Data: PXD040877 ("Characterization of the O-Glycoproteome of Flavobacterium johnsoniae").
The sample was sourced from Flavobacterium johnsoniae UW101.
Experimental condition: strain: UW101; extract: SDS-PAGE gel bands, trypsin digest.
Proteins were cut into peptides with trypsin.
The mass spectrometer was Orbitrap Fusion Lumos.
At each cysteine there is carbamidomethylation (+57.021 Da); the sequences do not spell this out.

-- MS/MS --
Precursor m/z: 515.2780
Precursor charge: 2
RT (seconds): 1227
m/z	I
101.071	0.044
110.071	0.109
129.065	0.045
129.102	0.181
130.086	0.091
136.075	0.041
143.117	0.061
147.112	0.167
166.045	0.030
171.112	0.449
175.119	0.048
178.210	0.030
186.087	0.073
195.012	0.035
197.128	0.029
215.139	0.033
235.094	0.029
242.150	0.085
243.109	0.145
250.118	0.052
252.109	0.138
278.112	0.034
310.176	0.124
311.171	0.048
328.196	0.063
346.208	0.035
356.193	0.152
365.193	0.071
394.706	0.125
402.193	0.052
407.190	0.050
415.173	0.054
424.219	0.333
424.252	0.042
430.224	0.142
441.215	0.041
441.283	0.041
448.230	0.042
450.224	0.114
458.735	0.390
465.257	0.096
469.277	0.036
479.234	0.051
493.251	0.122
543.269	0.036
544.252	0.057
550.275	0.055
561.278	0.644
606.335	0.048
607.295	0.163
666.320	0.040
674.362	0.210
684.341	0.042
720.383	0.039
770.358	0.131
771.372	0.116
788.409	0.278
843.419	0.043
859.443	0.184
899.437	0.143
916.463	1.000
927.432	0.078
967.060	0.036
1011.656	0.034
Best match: IGANIHNYK (0.99)
Theoretical neutral mass: 1028.5403 Da | Precursor error: +1.1 ppm | Matched intensity: 82% | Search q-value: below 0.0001 | Protein match: L-glutamate gamma-semialdehyde dehydrogenase (Fjoh_1753, A5FJ30) | Measured neutral mass: 1028.541 Da | Stretches of unproven order: none
What each peak is: y8+ 916.46 | y4+ 561.28 | b2+ 171.11 | y8++ 458.74 | y3+ 424.22 | y6+ 788.41 | y5+ 674.36 | y7+ 859.44 | y1-H2O+ 129.10 | y1+ 147.11 | b4+ 356.19 | internal-GAN 243.11 | y8-NH3+ 899.44 | y7++ 430.22 | internal-HN 252.11 | y6++ 394.71 | y2+ 310.18 | y6-NH3+ 771.37 | y8-NH3++ 450.22 | imm(H) 110.07 | y1-NH3+ 130.09 | b3+ 242.15 | internal-AN 186.09 | internal-NIH 365.19 | a4+ 328.20 | a2+ 143.12 | y4-NH3+ 544.25 | internal-HNY 415.17 | internal-NY-CO 250.12 | internal-NIHN 479.23 | y3-NH3+ 407.19 | b6+ 606.34 | internal-GA 129.07 | internal-GA-CO 101.07 | a5+ 441.28 | imm(Y) 136.08 | b7+ 720.38 | y4-H2O+ 543.27 | b5+ 469.28 | internal-NY 278.11